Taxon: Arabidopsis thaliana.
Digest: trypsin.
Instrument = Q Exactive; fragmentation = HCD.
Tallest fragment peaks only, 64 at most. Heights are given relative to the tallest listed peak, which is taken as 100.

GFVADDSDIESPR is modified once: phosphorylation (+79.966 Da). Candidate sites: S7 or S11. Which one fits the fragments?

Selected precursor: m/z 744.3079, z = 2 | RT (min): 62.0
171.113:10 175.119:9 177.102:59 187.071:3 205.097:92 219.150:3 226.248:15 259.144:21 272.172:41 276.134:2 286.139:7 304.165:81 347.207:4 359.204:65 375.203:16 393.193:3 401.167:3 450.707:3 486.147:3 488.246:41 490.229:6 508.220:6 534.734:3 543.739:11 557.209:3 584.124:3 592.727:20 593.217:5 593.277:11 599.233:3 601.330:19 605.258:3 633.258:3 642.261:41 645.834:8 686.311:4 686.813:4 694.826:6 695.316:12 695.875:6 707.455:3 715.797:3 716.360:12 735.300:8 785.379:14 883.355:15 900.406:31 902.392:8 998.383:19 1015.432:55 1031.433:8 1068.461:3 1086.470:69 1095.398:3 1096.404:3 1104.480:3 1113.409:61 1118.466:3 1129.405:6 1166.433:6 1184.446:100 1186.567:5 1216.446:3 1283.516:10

Ion evidence (y3 at 359.204, y4 at 488.246 and y5 at 601.330) fits S7, not S11. S7 is the site: GFVADDS[Phospho]DIESPR.

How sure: almost certain
Marked peaks: 175.119 is y1, 272.172 is y2, 359.204 is y3, 488.246 is y4, 601.330 is y5, 716.360 is y6, 883.355 is y7, 998.383 is y8, 1113.409 is y9, 557.209 is y9 2+, 1184.446 is y10, 592.727 is y10 2+, 1283.516 is y11, 642.261 is y11 2+, 715.797 is y12 2+, 205.097 is b2, 304.165 is b3, 375.203 is b4, 490.229 is b5, 605.258 is b6, 1129.405 is b10, 1216.446 is b11, 785.379 is y7-H3PO4, 393.193 is y7-H3PO4 2+, 900.406 is y8-H3PO4, 450.707 is y8-H3PO4 2+, 1015.432 is y9-H3PO4, 1095.398 is y9-H2O, 508.220 is y9-H3PO4 2+, 1086.470 is y10-H3PO4, 1166.433 is y10-H2O, 543.739 is y10-H3PO4 2+, 593.277 is y11-H3PO4 2+, 633.258 is y11-H2O 2+, 902.392 is b9-H3PO4, 1031.433 is b10-H3PO4, 1118.466 is b11-H3PO4, 177.102 is a2, 347.207 is a4, 695.316 is precursor-H3PO4 2+, 735.300 is precursor-H2O 2+, 171.113 is internal VA, 187.071 is internal AD, 286.139 is internal VAD, 401.167 is internal VADD, 1096.404 is y9-H2O 13C